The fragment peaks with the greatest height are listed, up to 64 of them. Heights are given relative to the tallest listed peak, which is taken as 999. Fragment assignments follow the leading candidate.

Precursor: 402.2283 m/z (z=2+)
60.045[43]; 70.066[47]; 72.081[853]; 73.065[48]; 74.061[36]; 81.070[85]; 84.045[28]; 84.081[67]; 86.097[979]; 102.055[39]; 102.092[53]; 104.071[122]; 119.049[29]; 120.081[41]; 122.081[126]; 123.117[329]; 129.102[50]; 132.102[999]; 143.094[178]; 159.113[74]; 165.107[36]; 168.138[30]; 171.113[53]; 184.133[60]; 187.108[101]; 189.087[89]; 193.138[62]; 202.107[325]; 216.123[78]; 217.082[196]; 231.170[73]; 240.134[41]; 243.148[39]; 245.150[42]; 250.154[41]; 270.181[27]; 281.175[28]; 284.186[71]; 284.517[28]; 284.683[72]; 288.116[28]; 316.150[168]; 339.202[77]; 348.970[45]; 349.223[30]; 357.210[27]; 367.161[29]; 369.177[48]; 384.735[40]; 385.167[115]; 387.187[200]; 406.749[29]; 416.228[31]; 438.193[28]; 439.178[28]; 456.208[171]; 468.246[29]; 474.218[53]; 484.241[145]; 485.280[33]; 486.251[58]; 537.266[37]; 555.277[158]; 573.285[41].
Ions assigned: 132.102 -> y1 | 86.097 -> L/I immonium | 72.081 -> V immonium | 387.187 -> b4 | 217.082 -> b2 | 316.150 -> b3 | 555.277 -> b6-H2O | 187.108 -> VS internal | 189.087 -> a2 | 159.113 -> VS-CO internal | 231.170 -> y2 | 486.251 -> b5 | 171.113 -> VA internal | 369.177 -> b4-H2O | 60.045 -> a1 | 573.285 -> b6 | 102.055 -> E immonium | 468.246 -> b5-H2O | 84.045 -> E-H2O immonium | 357.210 -> VAVS internal | 270.181 -> VAV internal
Proposed peptide: SEVAVSVL
Match confidence: 0.99
Mods: none
Formula: C35H62N8O13
Monoisotopic mass: 802.4436 Da
Mass error: -2.0 ppm
Intensity explained: 58%
Taxon: Homo sapiens
Order taken from the database: S1-E2

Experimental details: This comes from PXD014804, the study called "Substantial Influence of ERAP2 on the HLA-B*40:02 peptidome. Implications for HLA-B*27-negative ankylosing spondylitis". Material from Homo sapiens was analysed. Sample conditions: strain: HMy2.C1R transfected with HLA-B*40:02; material: B lymphoblastoid cells; extract: HLA class I-bound peptides (W6/32 immunoaffinity, acid elution). Enzyme: none (no digestion step). How were the spectra acquired? On Q Exactive, using HCD.